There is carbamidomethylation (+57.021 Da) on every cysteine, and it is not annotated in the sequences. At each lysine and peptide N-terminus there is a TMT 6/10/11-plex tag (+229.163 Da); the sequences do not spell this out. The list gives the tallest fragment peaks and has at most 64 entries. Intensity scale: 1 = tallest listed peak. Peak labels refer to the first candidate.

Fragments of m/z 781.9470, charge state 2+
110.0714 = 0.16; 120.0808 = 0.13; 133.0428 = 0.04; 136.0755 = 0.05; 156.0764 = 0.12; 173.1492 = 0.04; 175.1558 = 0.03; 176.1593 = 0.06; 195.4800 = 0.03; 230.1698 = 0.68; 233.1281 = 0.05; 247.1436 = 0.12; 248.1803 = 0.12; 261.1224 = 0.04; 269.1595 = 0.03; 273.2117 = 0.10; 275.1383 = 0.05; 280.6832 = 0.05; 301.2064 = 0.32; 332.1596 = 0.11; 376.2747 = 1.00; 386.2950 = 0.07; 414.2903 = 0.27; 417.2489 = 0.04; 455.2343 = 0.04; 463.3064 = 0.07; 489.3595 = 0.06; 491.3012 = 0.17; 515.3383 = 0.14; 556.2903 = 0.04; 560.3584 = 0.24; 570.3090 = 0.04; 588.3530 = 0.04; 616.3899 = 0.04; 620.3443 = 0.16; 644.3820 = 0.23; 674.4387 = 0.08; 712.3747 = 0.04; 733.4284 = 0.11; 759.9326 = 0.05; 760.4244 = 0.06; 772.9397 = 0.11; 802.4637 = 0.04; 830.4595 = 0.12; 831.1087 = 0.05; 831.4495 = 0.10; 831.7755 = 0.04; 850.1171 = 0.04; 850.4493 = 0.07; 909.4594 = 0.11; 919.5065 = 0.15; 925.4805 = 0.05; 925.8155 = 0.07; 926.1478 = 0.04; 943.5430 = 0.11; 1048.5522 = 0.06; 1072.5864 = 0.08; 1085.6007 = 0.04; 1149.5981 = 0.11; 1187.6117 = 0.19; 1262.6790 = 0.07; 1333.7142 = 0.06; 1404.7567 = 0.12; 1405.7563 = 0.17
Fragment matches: 376.27: y1 +K, 491.30: y2 +D, 620.34: y3 +E, 733.43: y4 +L, 919.51: y5 +W, 1048.55: y6 +E, 1149.60: y7 +T, 1262.68: y8 +L, 301.21: b1 +A, 414.29: b2 +L, 515.34: b3 +T, 644.38: b4 +E, 830.46: b5 +W, 943.54: b6 +L, 1072.59: b7 +E, 1187.61: b8 +D, 273.21: a1, 386.30: a2, 616.39: a4, 802.46: a5, 772.94: prec-H2O^2, 230.17: intact tag
Possible peptides:
  ALTEWLEDK | 99%
Modified residues: only the fixed ones | Chemical formula: C66[13C]8H117N13[15N]2O21 | Monoisotopic mass: 1561.8758 Da | Share of listed intensity explained: 59% | Bonds covered: 8 of 8 | Species: Oceanidesulfovibrio marinus | Neutral mass: 1561.879 Da | Residues the ladder does not order: none

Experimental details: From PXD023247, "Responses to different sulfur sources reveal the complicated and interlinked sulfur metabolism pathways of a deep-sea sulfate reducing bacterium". Sample from Oceanidesulfovibrio marinus. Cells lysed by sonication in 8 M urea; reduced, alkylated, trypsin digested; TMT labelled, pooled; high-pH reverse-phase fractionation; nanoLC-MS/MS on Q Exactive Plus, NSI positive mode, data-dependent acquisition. Sample conditions: run type: fraction series; strain: CS1; material: cells. The proteins had been digested by trypsin. Measured on Q Exactive Plus (HCD).